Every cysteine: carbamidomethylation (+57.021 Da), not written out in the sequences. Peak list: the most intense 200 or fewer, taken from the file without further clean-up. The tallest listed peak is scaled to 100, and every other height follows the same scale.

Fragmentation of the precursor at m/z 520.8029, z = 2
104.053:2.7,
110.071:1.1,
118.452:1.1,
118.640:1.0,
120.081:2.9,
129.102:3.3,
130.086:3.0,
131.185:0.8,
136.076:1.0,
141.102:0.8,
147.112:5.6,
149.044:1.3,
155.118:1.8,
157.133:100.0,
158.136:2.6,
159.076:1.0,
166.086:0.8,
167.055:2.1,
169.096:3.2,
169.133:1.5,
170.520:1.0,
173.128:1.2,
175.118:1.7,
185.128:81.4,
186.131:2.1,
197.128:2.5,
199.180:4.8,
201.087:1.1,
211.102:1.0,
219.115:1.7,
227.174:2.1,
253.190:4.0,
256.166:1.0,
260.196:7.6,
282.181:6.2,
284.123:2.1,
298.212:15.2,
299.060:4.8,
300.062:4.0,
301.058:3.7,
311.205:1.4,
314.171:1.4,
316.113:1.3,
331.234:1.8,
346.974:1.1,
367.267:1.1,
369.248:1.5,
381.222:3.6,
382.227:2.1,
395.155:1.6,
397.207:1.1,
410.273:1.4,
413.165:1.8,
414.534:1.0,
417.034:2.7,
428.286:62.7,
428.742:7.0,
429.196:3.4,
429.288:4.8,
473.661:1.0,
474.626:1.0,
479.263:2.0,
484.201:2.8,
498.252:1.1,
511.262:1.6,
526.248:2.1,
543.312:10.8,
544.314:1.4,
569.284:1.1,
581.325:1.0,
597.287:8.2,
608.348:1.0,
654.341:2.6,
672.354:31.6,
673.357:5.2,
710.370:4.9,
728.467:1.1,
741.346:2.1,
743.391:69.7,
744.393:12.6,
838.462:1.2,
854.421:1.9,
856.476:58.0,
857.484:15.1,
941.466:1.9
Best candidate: ALLAEDPALK (prob. 99%)
PTMs: none | Molecular formula: C47H81N11O15 | Mass error: -0.1 ppm | Bonds covered: 8 of 9 | Source protein: Uncharacterized protein (AXG93_698s1210, A0A176VG82) | Residues: 36-45 | Organism: Marchantia polymorpha | Precursor neutral mass: 1039.591 Da | Residues the ladder does not order: A1-L2
Peak labels:
129.102 y1-H2O
130.086 y1-NH3
141.102 int(PA-CO)
147.112 y1
157.133 a2
158.136 a2 isotope
169.096 int(PA)
185.128 b2
186.131 b2 isotope
199.180 int(LL-CO)
201.087 int(AE)
227.174 int(LL)
260.196 y2
282.181 int(PAL)
284.123 int(DPA)
298.212 b3
314.171 int(LAE)
316.113 int(AED)
331.234 y3
369.248 b4
397.207 int(DPAL)
410.273 y4-H2O
413.165 int(AEDP)
428.286 y4
428.742 y8++
429.196 int(LAED)
429.288 y4 isotope
543.312 y5
544.314 y5 isotope
654.341 y6-H2O
672.354 y6
673.357 y6 isotope
710.370 b7
743.391 y7
744.393 y7 isotope
838.462 y8-H2O
856.476 y8
857.484 y8 isotope

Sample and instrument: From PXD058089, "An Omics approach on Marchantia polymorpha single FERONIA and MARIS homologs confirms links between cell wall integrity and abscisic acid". The sample was taken from Marchantia polymorpha. Protease: trypsin. Note that the data were acquired on Q Exactive Plus with HCD fragmentation.